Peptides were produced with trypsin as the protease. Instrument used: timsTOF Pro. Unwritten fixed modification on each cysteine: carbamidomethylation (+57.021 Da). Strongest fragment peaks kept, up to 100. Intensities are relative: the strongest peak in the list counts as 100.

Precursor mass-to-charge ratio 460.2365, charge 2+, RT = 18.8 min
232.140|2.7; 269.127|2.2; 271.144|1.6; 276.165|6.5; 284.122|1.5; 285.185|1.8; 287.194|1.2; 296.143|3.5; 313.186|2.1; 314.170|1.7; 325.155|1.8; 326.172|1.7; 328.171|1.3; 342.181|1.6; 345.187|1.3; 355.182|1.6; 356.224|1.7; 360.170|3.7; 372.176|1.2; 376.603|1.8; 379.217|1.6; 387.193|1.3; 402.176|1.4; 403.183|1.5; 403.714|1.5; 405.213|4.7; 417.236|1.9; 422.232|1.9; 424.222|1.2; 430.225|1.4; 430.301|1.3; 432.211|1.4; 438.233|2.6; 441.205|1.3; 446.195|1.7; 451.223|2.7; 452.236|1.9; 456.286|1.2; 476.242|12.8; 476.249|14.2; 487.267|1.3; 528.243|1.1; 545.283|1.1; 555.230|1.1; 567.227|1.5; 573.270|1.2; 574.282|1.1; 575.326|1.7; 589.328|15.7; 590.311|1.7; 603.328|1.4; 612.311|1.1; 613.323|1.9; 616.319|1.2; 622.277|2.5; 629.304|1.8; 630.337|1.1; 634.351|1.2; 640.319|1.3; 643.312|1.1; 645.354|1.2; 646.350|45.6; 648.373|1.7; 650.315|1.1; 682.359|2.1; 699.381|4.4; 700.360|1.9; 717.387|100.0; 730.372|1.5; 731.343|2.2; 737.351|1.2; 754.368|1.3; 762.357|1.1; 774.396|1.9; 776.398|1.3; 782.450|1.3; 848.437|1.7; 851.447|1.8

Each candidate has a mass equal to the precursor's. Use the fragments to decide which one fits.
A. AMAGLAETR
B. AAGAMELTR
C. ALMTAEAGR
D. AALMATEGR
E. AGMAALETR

The answer is A. A count of matched b and y ions gives 7 for A, 4 for B, 2 for C, 2 for D and 5 for E.

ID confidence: very high
Assigned peaks: 276.165 = y2+, 405.213 = y3+, 476.249 = y4+, 589.328 = y5+, 646.350 = y6+, 717.387 = y7+, 848.437 = y8+, 387.193 = y3-H2O+, 699.381 = y7-H2O+, 700.360 = y7-NH3+, 451.223 = precursor-H2O++, 313.186 = int. AGLA, 314.170 = int. LAE